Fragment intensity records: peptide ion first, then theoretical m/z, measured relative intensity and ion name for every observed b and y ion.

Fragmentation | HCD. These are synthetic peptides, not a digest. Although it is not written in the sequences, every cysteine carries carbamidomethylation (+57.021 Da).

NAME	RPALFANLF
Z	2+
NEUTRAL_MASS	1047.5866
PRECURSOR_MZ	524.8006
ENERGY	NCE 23
883.515 510 b8
770.431 1000 b7
656.388 130 b6
611.319 20 y5
585.351 130 b5
464.250 10 y4
442.261 470 b8 2+
438.282 80 b4
393.213 20 y3
385.719 420 b7 2+
328.698 30 b6 2+
279.170 150 y2
254.161 20 b2
166.086 330 y1

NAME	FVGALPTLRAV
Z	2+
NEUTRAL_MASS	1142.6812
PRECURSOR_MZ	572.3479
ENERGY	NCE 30
996.620 20 y10
897.552 630 y9
840.530 40 y8
769.493 170 y7
656.409 1000 y6
559.356 20 y5
488.287 60 b5
385.250 20 y7 2+
375.203 210 b4
345.224 20 y3
328.708 70 y6 2+
304.166 190 b3
247.144 210 b2

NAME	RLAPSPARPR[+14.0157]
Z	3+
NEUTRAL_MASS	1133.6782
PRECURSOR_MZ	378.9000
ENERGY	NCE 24
794.463 70 y7
693.404 30 b7
610.378 90 y5
525.314 900 b5
513.326 70 y4
489.796 1000 y9 2+
473.783 350 b9 2+
433.254 850 y8 2+
425.256 380 b8 2+
397.735 550 y7 2+
341.230 830 b3
311.687 30 b6 2+
305.693 290 y5 2+
286.187 340 y2
270.192 30 b2
263.161 40 b5 2+
219.645 110 b4 2+
189.135 220 y1

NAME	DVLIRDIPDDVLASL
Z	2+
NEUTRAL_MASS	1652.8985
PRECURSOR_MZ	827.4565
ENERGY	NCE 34
1435.779 100 b13
1364.742 170 b12
1251.658 670 b11
1152.589 1000 b10
1037.563 310 b9
829.430 160 y8
825.483 680 b7
712.399 470 b6
682.875 40 b12 2+
626.333 90 b11 2+
597.372 70 b5
576.798 40 b10 2+
328.187 110 b3
290.171 60 y3
219.134 420 y2
215.103 130 b2
132.102 170 y1

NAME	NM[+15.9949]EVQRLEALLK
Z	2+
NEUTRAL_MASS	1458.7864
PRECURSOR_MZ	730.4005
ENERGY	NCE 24
1313.688 510 b11
1200.604 600 b10
1198.715 30 y10
1087.520 240 b9
1069.673 40 y9
1016.483 340 b8
970.604 50 y8
842.546 30 y7
673.379 40 y11 2+
657.348 220 b11 2+
600.806 900 b10 2+
573.361 30 y5
544.264 1000 b9 2+
508.745 110 b8 2+
490.197 40 b4
444.318 340 y4
391.128 40 b3
373.281 160 y3
262.086 90 b2
260.197 500 y2
147.113 510 y1

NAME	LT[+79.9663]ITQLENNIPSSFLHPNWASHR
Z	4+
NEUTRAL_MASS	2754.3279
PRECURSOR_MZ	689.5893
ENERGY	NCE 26
1107.508 80 b9
1004.481 30 y8
993.490 20 b17 2+
938.964 20 y16 2+
881.942 10 y15 2+
879.422 20 b7
867.422 60 y7
824.921 20 y14 2+
768.379 1000 y13 2+
750.380 20 b6
719.852 30 y12 2+
676.336 20 y11 2+
669.326 40 y17 3+
637.296 20 b5
588.297 20 y15 3+
512.588 140 y13 3+

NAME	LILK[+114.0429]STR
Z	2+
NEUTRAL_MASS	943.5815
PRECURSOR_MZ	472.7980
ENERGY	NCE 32
831.505 120 y6
718.421 1000 y5
605.337 310 y4
416.256 50 y6 2+
363.199 180 y3
359.714 180 y5 2+
303.172 10 y4 2+
276.167 30 y2
227.175 230 b2
175.119 40 y1

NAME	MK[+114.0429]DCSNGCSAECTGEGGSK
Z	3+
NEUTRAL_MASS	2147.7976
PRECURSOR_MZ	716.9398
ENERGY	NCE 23
1354.482 60 b11
1299.494 50 y13
1242.473 50 y12
1225.439 100 b10
1154.402 110 b9
1082.442 680 y11
1067.370 180 b8
995.410 480 y10
924.373 990 y9
907.340 220 b7
901.316 100 b15 2+
888.317 80 y17 2+
850.318 140 b6
795.330 1000 y8
757.760 90 b12 2+
750.788 50 y15 2+
736.275 90 b5
707.272 60 y14 2+
677.745 350 b11 2+
650.251 150 y13 2+
649.243 100 b4
635.299 430 y7
621.740 160 y12 2+
613.223 190 b10 2+
577.705 100 b9 2+
541.725 190 y11 2+
534.252 360 y6
534.189 130 b8 2+
498.209 110 y10 2+
489.213 60 b3
477.230 50 y5
462.690 410 y9 2+
454.173 280 b7 2+
425.663 50 b6 2+
398.169 210 y8 2+
374.186 130 b2
348.188 260 y4
291.166 50 y3
234.145 40 y2
147.113 30 y1

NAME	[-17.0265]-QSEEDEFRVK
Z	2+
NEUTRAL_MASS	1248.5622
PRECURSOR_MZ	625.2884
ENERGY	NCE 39
1103.464 20 b9
1051.505 50 y8
1004.396 170 b8
922.463 370 y7
793.420 900 y6
701.226 30 b6
678.393 770 y5
572.183 80 b5
569.772 20 y9 2+
549.351 1000 y4
526.256 10 y8 2+
461.735 50 y7 2+
457.157 90 b4
402.282 400 y3
397.214 90 y6 2+
339.700 50 y5 2+
328.114 320 b3
246.181 170 y2
199.071 490 b2
147.113 270 y1

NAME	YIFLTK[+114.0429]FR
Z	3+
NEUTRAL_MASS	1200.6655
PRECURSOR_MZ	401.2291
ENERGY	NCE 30
778.457 320 y5
665.373 1000 y4
564.325 280 y3
424.223 70 b3
389.732 20 y5 2+
333.190 30 y4 2+
322.187 390 y2
277.155 250 b2
175.119 150 y1